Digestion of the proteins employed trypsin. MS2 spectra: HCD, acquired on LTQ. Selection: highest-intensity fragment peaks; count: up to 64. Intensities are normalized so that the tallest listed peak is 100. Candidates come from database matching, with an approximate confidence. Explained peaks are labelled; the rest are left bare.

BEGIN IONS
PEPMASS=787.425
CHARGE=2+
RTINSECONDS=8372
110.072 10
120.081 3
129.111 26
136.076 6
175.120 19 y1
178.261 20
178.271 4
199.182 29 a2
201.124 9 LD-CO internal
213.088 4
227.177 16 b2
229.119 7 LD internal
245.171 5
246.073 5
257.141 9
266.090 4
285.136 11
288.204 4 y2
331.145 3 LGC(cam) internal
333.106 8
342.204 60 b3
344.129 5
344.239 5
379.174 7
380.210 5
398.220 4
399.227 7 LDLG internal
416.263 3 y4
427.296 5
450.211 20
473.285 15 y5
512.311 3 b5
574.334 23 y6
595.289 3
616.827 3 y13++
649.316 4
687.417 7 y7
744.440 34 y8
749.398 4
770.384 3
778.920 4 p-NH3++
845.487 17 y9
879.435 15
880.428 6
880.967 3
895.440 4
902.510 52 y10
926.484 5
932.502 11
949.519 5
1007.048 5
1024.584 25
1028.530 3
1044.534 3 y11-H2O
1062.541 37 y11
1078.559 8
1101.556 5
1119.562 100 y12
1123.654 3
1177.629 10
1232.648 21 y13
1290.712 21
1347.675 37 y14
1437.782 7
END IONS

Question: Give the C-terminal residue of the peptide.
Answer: Arginine, written R.

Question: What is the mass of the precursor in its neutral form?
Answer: Multiplying (m/z − 1.00728) by 2 gives a neutral mass of 1572.835 Da.

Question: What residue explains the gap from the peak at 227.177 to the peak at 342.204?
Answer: The gap is 115.027, which matches aspartate (D), residue mass 115.027.

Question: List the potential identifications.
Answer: LLDLGC(cam)GTGLTGGALR, probability 0.99
Probable co-eluting peptide: HFLVETVFAGGEIR (2+, m/z 787.92): b2 285.14, b3 398.22, y7 749.40, y9 949.52, y10 1078.56, y11 1177.63, y12 1290.71, y13 1437.78